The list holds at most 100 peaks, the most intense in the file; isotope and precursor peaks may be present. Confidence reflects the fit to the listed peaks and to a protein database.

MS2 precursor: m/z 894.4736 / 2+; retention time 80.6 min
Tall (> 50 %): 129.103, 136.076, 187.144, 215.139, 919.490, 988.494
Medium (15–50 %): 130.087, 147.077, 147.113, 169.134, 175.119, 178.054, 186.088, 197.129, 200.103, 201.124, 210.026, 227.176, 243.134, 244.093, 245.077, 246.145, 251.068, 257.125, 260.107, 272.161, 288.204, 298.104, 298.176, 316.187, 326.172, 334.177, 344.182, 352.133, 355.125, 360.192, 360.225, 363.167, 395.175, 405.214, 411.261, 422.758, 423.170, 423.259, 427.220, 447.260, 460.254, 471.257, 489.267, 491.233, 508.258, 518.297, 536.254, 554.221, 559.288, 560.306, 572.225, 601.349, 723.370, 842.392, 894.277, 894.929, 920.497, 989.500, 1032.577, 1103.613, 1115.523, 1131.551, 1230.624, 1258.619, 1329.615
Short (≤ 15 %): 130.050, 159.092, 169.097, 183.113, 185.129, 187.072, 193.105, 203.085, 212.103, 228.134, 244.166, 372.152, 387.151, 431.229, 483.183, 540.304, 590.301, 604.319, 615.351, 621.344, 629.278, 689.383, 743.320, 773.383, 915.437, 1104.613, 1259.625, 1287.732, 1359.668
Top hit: TITLEVE[Methyl]PSDSIENVK (uncertain); alternatively TITLEVE[Methyl]PSDSLENVK (uncertain)
The I/L forms fit the peaks equally well.
Peak labels (first sequence): y1-H2O 129.103; y1-NH3 130.087; y1 147.113; a2 187.144; b2-H2O 197.129; b2 215.139; b3-H2O 298.176; b3 316.187; TLE-H2O internal 326.172; TLE internal 344.182; y3 360.225; PSDS internal 387.151; b4-H2O 411.261; VE[Methyl]PS internal 427.220; y4-H2O 471.257; y4 489.267; b5-H2O 540.304; PSDSIE internal 629.278; y6 689.383; y9 988.494; y9+i 989.500; y10 1131.551; y11 1230.624; y12 1359.668

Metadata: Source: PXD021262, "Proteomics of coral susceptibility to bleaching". Recorded for this sample: organism: Montipora capitata; material: coral tissue and skeletal matrix. Enzyme: trypsin. Fragmentation by HCD; spectra measured on Q Exactive.